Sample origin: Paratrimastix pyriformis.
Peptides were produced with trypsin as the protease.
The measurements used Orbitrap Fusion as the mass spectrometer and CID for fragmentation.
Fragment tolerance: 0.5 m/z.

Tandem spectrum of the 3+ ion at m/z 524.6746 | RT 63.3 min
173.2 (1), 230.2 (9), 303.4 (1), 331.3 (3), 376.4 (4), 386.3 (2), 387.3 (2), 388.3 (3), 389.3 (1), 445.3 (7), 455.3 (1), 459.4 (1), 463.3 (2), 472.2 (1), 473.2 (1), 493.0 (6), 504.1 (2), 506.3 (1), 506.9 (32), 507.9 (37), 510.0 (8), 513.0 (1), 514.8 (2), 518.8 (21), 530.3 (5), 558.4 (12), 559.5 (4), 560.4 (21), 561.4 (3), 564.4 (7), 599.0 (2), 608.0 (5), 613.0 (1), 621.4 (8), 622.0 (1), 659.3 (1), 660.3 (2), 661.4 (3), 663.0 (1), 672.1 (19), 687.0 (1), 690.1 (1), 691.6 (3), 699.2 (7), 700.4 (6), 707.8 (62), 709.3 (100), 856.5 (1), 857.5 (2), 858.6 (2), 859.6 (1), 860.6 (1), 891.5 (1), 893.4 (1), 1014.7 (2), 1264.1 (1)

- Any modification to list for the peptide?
  Yes. Modification(s): a TMT 6/10/11-plex tag on the N-terminus, a TMT 6/10/11-plex tag on K5 and a TMT 6/10/11-plex tag on K8.

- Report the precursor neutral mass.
  The calculation (m/z − 1.00728) × 3 returns 1571.002 Da.

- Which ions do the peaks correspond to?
  y1 +K[+229.1629] = 376.4 | y3 +PS = 560.4 | y5²⁺ +PK[+229.1629] = 507.9 | y6²⁺ +L = 564.4 | y7²⁺ +N = 621.4 | b1 +[+229.1629]-T = 331.3 | b3 +NL = 558.4 | b5²⁺ +PK[+229.1629] = 506.9 | b7²⁺ +PS = 599.0 | a3 = 530.3 | precursor-H2O³⁺ = 518.8 | b3 M+1 = 559.5 | y3 M+1 = 561.4

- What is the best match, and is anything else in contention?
  [+229.1629]-TNLPK[+229.1629]PSK[+229.1629]
Conf.: 0.99

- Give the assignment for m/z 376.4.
  m/z 376.4 is labelled y1, which refers to the last residue (K), charge 1+.

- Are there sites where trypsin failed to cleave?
  No, none.

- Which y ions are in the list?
  y1, y3, y5, y6 and y7.